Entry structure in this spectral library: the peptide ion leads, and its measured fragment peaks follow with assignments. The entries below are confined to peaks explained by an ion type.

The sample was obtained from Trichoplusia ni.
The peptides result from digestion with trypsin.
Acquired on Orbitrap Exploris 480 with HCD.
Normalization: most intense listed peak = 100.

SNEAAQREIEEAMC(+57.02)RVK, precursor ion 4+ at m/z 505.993
129.102 = 23.5 = y1-H2O
130.086 = 19.4 = y1-NH3
147.113 = 27.5 = y1
173.092 = 17.8 = EA-CO internal
174.087 = 17.6 = a2
185.056 = 63.6 = b2-NH3
201.087 = 12.0 = EA internal
202.082 = 69.0 = b2
244.093 = 16.6 = NE internal
314.098 = 49.3 = b3-NH3
331.124 = 11.8 = b3
347.181 = 24.9 = y5²⁺
382.699 = 41.9 = y6²⁺
402.282 = 14.8 = y3
438.215 = 19.1 = y7-H2O²⁺
447.220 = 30.2 = y7²⁺
511.742 = 17.9 = y8²⁺
516.926 = 18.9 = y12³⁺
540.604 = 91.9 = y13³⁺
562.313 = 100.0 = y4
564.280 = 34.0 = y14³⁺
607.298 = 20.0 = y15³⁺
693.354 = 84.1 = y5
764.390 = 66.1 = y6
765.878 = 13.3 = y12-H2O²⁺
774.884 = 25.3 = y12²⁺
775.388 = 33.0 = y12²⁺ 13C
801.896 = 12.0 = y13-NH3²⁺
810.403 = 40.8 = y13²⁺
810.903 = 51.2 = y13²⁺ 13C
845.922 = 36.7 = y14²⁺
893.435 = 45.4 = y7
1022.477 = 22.9 = y8
P(correct): 99%

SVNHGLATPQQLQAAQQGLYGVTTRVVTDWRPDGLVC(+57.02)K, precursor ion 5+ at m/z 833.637
129.102 = 25.9 = y1-H2O
136.076 = 13.4 = imm. Y
147.112 = 19.6 = y1
200.102 = 16.0 = QA internal
226.118 = 32.6 = PQ internal
242.149 = 14.7 = QL internal
257.124 = 14.1 = QQ internal
271.139 = 15.2 = QAA internal
307.143 = 30.2 = y2
354.177 = 33.5 = PQQ internal
467.261 = 12.0 = PQQL internal
503.261 = 13.1 = b10²⁺
558.284 = 27.4 = b11-H2O²⁺
565.792 = 100.0 = y9²⁺
567.289 = 45.1 = b11²⁺
576.318 = 11.0 = y5
595.317 = 12.7 = PQQLQ internal
608.314 = 18.6 = b6
614.822 = 11.6 = b12-H2O²⁺
623.831 = 31.0 = b12²⁺
679.352 = 36.4 = b7
723.375 = 27.5 = b14²⁺
762.388 = 58.2 = b8-H2O
780.399 = 97.1 = b8
798.088 = 37.9 = y21³⁺
840.772 = 34.5 = y22³⁺
877.451 = 21.8 = b9
883.461 = 25.5 = y23³⁺
883.795 = 47.3 = y23³⁺ 13C
907.139 = 51.7 = b26³⁺
930.812 = 23.8 = y25³⁺
931.150 = 67.2 = y25³⁺ 13C
973.499 = 34.1 = y26³⁺
1005.515 = 29.2 = b10
1011.193 = 14.1 = y27³⁺
1030.040 = 19.2 = y18²⁺
1030.545 = 26.9 = y18²⁺ 13C
1111.573 = 26.0 = y19²⁺
1130.568 = 16.9 = y9
1133.568 = 30.1 = b11
1196.621 = 54.1 = y21²⁺
1246.646 = 17.9 = b12
1252.141 = 11.7 = y22-NH3²⁺
1260.656 = 32.5 = y22²⁺
P(correct): 99%